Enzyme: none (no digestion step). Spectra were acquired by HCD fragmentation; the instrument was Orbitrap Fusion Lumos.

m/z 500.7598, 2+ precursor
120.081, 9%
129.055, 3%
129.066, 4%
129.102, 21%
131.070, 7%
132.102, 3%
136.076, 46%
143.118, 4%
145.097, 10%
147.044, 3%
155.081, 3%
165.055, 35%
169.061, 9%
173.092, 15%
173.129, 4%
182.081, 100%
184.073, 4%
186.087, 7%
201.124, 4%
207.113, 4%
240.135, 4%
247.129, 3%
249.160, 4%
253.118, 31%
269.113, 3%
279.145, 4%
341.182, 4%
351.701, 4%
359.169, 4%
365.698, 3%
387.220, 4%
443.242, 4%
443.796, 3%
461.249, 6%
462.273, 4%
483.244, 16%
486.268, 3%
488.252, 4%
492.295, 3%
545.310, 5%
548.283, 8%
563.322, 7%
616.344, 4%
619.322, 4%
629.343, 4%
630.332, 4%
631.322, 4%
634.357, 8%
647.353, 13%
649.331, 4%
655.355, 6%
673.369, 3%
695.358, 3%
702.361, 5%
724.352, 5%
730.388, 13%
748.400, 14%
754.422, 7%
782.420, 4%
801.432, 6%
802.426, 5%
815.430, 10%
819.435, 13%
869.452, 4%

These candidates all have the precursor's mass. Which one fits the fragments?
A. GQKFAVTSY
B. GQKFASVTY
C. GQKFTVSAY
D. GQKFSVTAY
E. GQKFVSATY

Candidate D: GQKFSVTAY. b and y ions matched in the spectrum: 6 for A, 6 for B, 7 for C, 9 for D and 6 for E.

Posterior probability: 99%
Labelled peaks:
120.081: imm(F)
136.076: imm(Y)
145.097: int(TA-CO)
155.081: int(TA-H2O)
169.061: b2-NH3
173.092: int(TA)
173.129: int(VT-CO)
182.081: y1
186.087: b2
201.124: int(VT)
253.118: y2
365.698: b7-H2O^2
443.242: b4-H2O
461.249: b4
462.273: int(KFSV)
548.283: b5
629.343: b6-H2O
647.353: b6
730.388: b7-H2O
748.400: b7
801.432: b8-H2O
815.430: y7
819.435: b8